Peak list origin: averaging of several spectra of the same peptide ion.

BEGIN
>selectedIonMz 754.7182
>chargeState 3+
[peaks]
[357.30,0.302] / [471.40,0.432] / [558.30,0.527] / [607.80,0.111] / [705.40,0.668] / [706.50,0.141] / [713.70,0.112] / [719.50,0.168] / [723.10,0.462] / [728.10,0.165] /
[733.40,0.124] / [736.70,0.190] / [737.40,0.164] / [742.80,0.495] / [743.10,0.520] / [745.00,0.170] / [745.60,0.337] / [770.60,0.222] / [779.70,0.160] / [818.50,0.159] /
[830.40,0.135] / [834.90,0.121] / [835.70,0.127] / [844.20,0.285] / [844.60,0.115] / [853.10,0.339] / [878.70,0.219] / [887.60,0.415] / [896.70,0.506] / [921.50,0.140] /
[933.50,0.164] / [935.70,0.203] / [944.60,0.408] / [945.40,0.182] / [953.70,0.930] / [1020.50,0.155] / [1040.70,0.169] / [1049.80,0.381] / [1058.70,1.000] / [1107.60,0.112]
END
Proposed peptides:
* LNHIENSISFSSDLFSNPIK (99%)
Modified residues: none
Molecular formula: C101H156N26O33
Explained intensity: 66%
From protein: Eukaryotic translation initiation factor 3 subunit A (tif32, O74760)
Residues: 478-497
Residues the ladder does not order: L1-S7, S9-F10, P18-I19
Marked peaks:
mz,ion
1058.70,b(19)++
953.70,b(17)++
705.40,y(6)
558.30,y(5)
896.70,b(16)++
723.10,b(13)++
471.40,y(4)
887.60,b(16)-H2O++
944.60,b(17)-H2O++
853.10,b(15)++
357.30,y(3)
844.20,b(15)-H2O++
770.60,b(14)-H2O++
728.10,y(13)++
933.50,y(8)
779.70,b(14)++
818.50,y(7)
1020.50,y(9)
706.50,y(6) isotope
921.50,b(8)
1107.60,y(10)

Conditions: The specimen is from Schizosaccharomyces pombe. Frag. method: CID. Fragment m/z values are accurate only to about 0.5.